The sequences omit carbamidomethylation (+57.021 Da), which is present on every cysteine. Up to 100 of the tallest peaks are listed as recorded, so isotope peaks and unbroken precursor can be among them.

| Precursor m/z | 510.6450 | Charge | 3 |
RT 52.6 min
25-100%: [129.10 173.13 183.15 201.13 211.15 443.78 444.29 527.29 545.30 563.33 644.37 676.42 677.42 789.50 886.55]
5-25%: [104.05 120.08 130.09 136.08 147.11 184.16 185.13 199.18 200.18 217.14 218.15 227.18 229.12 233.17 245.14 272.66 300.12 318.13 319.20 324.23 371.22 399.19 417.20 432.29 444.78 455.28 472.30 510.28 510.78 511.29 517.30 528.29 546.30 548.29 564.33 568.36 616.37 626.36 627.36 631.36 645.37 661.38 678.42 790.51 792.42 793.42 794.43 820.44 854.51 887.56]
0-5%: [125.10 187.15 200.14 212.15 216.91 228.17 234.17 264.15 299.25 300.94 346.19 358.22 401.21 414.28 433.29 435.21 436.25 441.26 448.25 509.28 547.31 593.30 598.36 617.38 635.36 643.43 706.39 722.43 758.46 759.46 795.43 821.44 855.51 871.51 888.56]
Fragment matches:
y(6) 676.42
b(6) 644.37
y(8)(2+) 443.78
y(5) 563.33
y(8) 886.55
b(5) 545.30
y(2)-17 201.13
b(2)-17 211.15
b(5)-18 527.29
y(6) isotope 677.42
y(7) 789.50
y(1)-18 129.10
y(3) 319.20
y(4) 432.29
y(8) isotope 887.56
b(6)-18 626.36
a(6) 616.37
b(6) isotope 645.37
y(1) 147.11
internal II-28 199.18
b(8) 854.51
internal VSET 417.20
y(2) 218.15
internal PII 324.23
y(7) isotope 790.51
b(5) isotope 546.30
y(5) isotope 564.33
internal PIIM 455.28
a(5) 517.30
b(5)-18 isotope 528.29
internal IM 245.14
internal II 227.18
internal SET-18 300.12
internal SET 318.13
internal IM-28 217.14
y(1)-17 130.09
b(6)-18 isotope 627.36
a(2) 200.18
b(7)(2+) 371.22
y(6) 2nd isotope 678.42
internal PIIML 568.36
M immonium 104.05
y(8) 2nd isotope 888.56
internal IIM 358.22
a(6) isotope 617.38
y(2)-18 200.14
b(8) isotope 855.51
internal MLT 346.19
y(4) isotope 433.29
b(2)-17 isotope 212.15
b(5)-18(2+) 264.15
y(4)-18 414.28
b(2) 228.17
Potential peptides:
- KVSETVPIIMLTAK (prob. 99%)
Modifications: none; Elemental formula: C69H124N16O20S; Calculated mass: 1528.8899 Da; Error: +15.2 ppm; Intensity explained: 70%; Bond coverage: 10 of 13; Protein match: Response regulator transcription factor (RAK27_01165, A0AAW9K1J1); Protein positions: 70-83; Precursor neutral mass: 1528.913 Da; Order not shown by the fragments: K1-V2, S3-T5

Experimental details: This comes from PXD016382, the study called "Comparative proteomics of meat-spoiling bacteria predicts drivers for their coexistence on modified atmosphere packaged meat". Proteolytic enzyme: trypsin. Acquisition: HCD on Q Exactive HF-X.